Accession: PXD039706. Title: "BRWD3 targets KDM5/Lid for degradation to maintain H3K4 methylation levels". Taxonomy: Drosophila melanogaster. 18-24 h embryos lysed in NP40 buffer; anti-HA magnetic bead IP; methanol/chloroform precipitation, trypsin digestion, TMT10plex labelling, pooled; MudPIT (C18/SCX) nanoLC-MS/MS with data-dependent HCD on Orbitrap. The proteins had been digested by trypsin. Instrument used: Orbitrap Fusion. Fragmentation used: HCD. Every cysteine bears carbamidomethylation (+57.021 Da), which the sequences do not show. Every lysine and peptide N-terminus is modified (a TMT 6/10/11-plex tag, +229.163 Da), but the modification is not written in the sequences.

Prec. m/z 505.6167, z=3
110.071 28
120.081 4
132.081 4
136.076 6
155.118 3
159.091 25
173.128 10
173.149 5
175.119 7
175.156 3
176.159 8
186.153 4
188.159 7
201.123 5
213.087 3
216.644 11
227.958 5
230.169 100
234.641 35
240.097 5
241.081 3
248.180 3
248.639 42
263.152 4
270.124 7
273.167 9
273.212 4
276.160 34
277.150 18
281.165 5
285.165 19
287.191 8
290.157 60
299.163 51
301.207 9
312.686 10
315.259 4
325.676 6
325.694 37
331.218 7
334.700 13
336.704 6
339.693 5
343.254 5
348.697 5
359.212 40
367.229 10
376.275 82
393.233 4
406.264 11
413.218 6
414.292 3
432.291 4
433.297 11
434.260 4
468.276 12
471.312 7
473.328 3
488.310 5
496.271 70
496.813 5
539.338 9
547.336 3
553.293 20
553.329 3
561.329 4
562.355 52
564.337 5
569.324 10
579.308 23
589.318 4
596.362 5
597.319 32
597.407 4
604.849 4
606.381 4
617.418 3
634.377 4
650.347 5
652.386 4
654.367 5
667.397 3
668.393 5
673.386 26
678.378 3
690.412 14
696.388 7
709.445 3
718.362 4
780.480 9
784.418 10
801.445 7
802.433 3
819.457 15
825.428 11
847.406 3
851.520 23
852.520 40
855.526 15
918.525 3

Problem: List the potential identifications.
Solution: EHTVEQWK
Chance of being right: 99%
Other contenders: n/a

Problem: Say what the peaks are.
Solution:
ion	m/z
y1+	376.275
y2+	562.355
y3+	690.412
y4+	819.457
y5+	918.525
b1+	359.212
b2+	496.271
b2++	248.639
b3+	597.319
b3++	299.163
b4+	696.388
b4++	348.697
b5+	825.428
b5++	413.218
y2-NH3++	273.167
y3-NH3+	673.386
y4-H2O+	801.445
y4-NH3+	802.433
b3-H2O+	579.308
b3-H2O++	290.157
b4-H2O+	678.378
b4-H2O++	339.693
a1+	331.218
a2+	468.276
a3+	569.324
a4+	668.393
TV-CO internal	173.128
TV internal	201.123
H immonium	110.071
W immonium	159.091
whole tag	230.169

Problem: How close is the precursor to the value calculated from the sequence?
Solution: From the calculated m/z, 505.6171, an error of -0.8 ppm follows.

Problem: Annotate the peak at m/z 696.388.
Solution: m/z 696.388 corresponds to b4+, i.e. the first 4 residues (EHTV), charge 1+.